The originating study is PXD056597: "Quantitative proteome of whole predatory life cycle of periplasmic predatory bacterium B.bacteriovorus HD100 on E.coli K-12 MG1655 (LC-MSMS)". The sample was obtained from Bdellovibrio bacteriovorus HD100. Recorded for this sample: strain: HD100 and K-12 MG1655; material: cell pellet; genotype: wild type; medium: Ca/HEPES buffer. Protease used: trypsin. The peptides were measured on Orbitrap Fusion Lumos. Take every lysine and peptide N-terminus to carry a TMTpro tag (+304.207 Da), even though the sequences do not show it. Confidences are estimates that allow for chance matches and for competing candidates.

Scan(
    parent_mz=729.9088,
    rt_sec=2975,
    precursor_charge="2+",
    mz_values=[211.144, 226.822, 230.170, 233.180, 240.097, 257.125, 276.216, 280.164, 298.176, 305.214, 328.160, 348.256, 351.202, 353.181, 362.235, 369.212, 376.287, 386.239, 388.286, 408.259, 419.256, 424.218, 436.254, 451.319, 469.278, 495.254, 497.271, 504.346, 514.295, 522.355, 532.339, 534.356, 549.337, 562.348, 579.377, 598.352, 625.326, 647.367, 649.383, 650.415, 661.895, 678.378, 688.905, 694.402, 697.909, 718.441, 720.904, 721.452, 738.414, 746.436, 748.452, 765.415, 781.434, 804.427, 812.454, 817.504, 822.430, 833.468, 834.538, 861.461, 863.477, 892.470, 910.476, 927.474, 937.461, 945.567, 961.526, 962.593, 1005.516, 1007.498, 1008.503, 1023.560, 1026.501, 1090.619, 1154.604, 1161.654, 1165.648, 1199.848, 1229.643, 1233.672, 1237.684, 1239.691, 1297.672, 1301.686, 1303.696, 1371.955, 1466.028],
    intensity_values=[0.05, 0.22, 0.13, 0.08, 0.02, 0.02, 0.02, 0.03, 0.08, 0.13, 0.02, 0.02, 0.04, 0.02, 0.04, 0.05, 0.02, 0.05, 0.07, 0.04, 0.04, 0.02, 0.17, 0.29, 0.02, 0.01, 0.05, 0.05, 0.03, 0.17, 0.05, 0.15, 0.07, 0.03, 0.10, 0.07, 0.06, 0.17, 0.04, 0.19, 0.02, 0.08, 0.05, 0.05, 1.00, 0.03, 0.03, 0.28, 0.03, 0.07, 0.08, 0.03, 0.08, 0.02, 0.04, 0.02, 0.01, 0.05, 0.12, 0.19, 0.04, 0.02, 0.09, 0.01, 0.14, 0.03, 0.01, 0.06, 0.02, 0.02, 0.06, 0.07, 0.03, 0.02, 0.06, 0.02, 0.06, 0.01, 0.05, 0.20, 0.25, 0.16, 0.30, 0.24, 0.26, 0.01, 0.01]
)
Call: MIESGDAK (99%)
Elemental formula: C50[13C]14H109N11[15N]4O20S
Theoretical neutral mass: 1457.8045 Da
Backbone bonds with an ion: 7 of 7
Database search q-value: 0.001
Neutral mass: 1457.803 Da
Stretches of unproven order: none
Ion assignments:
  451.319 y1+
  436.254 b1+
  522.355 y2+
  937.461 b6+
  305.214 tag ion
  910.476 y6+
  781.434 y5+
  678.378 b3+
  549.337 b2+
  1023.560 y7+
  1008.503 b7+
  504.346 y2-H2O+
  694.402 y4+
  408.259 a1+
  720.904 precursor-H2O++
  765.415 b4+
  892.470 y6-H2O+
  804.427 b5-H2O+
  822.430 b5+